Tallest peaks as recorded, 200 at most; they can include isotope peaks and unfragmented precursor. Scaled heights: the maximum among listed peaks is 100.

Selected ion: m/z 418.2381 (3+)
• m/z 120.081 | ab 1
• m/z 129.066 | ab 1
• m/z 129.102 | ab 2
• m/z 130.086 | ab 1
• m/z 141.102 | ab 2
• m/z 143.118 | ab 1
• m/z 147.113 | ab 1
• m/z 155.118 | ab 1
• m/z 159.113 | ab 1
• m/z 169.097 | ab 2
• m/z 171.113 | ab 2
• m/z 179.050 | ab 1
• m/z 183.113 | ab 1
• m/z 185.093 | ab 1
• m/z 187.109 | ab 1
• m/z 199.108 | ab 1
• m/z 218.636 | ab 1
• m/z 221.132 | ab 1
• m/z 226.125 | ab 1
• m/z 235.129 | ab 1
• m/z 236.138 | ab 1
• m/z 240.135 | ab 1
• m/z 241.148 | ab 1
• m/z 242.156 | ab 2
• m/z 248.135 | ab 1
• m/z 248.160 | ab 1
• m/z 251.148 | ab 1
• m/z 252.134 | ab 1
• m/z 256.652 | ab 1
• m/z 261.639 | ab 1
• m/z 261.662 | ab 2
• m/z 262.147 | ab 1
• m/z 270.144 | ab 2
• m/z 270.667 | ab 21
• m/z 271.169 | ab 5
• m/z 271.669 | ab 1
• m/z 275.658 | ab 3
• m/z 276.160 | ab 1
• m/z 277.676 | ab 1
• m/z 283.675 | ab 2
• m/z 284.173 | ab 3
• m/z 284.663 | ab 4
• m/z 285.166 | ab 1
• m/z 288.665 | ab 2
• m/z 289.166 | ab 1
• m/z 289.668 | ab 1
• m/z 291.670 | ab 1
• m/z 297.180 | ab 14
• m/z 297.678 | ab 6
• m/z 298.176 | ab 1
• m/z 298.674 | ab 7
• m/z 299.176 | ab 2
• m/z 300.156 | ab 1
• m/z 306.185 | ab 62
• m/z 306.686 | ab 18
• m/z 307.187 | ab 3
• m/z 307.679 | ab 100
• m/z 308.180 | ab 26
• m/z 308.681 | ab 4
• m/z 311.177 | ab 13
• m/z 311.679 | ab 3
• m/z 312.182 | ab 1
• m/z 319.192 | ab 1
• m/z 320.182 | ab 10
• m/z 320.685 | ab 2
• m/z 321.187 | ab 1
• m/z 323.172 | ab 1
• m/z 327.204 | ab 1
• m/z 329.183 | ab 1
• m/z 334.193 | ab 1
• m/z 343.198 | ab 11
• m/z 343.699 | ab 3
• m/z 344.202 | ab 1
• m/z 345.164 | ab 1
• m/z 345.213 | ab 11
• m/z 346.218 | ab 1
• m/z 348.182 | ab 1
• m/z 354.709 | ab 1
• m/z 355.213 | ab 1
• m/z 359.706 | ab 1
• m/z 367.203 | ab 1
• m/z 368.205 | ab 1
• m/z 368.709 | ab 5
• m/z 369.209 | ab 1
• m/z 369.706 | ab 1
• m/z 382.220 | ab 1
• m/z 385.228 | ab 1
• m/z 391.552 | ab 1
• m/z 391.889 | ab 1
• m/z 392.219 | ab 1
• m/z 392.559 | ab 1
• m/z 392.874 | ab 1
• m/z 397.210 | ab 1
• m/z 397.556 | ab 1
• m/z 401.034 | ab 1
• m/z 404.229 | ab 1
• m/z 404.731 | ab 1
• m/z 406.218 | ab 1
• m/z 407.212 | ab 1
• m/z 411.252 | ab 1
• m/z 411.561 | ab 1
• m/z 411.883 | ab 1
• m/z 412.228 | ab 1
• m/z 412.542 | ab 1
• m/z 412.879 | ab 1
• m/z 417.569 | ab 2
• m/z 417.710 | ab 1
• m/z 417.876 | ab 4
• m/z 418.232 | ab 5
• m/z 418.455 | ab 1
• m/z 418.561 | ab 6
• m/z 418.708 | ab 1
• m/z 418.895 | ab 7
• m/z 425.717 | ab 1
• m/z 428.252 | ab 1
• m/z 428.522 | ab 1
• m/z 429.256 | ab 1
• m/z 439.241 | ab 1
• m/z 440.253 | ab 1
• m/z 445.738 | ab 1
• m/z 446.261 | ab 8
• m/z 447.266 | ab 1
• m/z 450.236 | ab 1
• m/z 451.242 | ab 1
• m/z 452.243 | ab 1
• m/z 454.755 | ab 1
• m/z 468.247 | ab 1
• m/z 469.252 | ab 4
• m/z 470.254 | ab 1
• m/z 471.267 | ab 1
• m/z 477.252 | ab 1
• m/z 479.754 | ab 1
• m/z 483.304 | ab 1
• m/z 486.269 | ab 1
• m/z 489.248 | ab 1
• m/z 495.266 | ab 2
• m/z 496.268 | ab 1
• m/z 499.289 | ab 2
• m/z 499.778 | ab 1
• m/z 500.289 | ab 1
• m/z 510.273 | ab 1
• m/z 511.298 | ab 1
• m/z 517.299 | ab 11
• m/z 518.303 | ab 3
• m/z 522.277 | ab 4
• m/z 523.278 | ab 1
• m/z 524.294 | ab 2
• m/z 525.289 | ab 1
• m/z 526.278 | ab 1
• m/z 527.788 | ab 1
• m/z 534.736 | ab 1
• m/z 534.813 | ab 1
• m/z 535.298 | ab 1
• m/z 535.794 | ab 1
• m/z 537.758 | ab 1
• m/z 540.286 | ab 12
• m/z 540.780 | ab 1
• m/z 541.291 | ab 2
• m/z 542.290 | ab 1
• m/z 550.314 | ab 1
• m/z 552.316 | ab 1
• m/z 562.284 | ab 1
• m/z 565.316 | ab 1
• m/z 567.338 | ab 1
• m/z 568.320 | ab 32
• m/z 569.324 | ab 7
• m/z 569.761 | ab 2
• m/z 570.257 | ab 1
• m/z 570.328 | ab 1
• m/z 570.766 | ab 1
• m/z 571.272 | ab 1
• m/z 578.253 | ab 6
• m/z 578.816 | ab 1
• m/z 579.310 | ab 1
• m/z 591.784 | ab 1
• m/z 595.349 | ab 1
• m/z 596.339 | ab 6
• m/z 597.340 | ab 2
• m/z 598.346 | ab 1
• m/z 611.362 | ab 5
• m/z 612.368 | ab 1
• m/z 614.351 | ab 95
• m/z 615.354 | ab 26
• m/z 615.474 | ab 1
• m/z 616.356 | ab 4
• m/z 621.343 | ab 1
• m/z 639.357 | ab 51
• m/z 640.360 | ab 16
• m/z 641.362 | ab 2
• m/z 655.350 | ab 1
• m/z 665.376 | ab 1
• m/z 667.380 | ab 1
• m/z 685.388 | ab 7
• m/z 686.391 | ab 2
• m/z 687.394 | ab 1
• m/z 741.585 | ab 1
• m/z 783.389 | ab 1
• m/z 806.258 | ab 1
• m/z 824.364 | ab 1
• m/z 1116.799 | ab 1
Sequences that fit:
* GPRGTVAPATPTK | confident, 99%
Monoisotopic mass: 1251.6935 Da
Backbone bonds with an ion: 9 of 12
Residues the ladder does not order: G1-G4
Annotated peaks: 147.113 [y(1)], 248.160 [y(2)], 345.213 [y(3)], 446.261 [y(4)], 517.299 [y(5)], 614.351 [y(6)], 307.679 [y(6)²⁺], 685.388 [y(7)], 343.198 [y(7)²⁺], 368.205 [b(4)], 469.252 [b(5)], 235.129 [b(5)²⁺], 568.320 [b(6)], 284.663 [b(6)²⁺], 639.357 [b(7)], 320.182 [b(7)²⁺], 368.709 [b(8)²⁺], 404.229 [b(9)²⁺], 454.755 [b(10)²⁺], 129.102 [y(1)-H2O], 130.086 [y(1)-NH3], 327.204 [y(3)-H2O], 428.252 [y(4)-H2O], 499.289 [y(5)-H2O], 596.339 [y(6)-H2O], 298.674 [y(6)-H2O²⁺], 667.380 [y(7)-H2O], 334.193 [y(7)-H2O²⁺], 451.242 [b(5)-H2O], 226.125 [b(5)-H2O²⁺], 550.314 [b(6)-H2O], 275.658 [b(6)-H2O²⁺], 621.343 [b(7)-H2O], 359.706 [b(8)-H2O²⁺], 611.362 [a(7)], 141.102 [int AP-CO], 143.118 [int VA-CO], 169.097 [int AP], 171.113 [int VA], 199.108 [int TP], 240.135 [int APA], 252.134 [int PAT-H2O], 270.144 [int PAT], 300.156 [int TPT], 329.183 [int GTVA], 412.228 [int PRGT], 468.247 [int PATPT], 511.298 [int PRGTV], 276.160 [b(6)-H2O²⁺+i], 285.166 [b(6)²⁺+i], 299.176 [y(6)-H2O²⁺+i], 308.180 [y(6)²⁺+i], 308.681 [y(6)²⁺+2i], 320.685 [b(7)²⁺+i], 321.187 [b(7)²⁺+2i], 343.699 [y(7)²⁺+i], 344.202 [y(7)²⁺+2i], 346.218 [y(3)+i], 369.209 [b(8)²⁺+i], 404.731 [b(9)²⁺+i], 447.266 [y(4)+i], 452.243 [b(5)-H2O+i], 470.254 [b(5)+i], 500.289 [y(5)-H2O+i], 518.303 [y(5)+i], 569.324 [b(6)+i], 570.328 [b(6)+2i], 597.340 [y(6)-H2O+i], 598.346 [y(6)-H2O+2i], 612.368 [a(7)+i], 615.354 [y(6)+i], 616.356 [y(6)+2i], 640.360 [b(7)+i], 641.362 [b(7)+2i], 686.391 [y(7)+i], 687.394 [y(7)+2i]

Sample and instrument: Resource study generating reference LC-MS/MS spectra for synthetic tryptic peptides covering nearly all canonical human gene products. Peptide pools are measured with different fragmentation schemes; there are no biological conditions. Sample conditions: run type: standard. Ion dissociation was performed by HCD. No biological sample was used; the peptides were synthesised.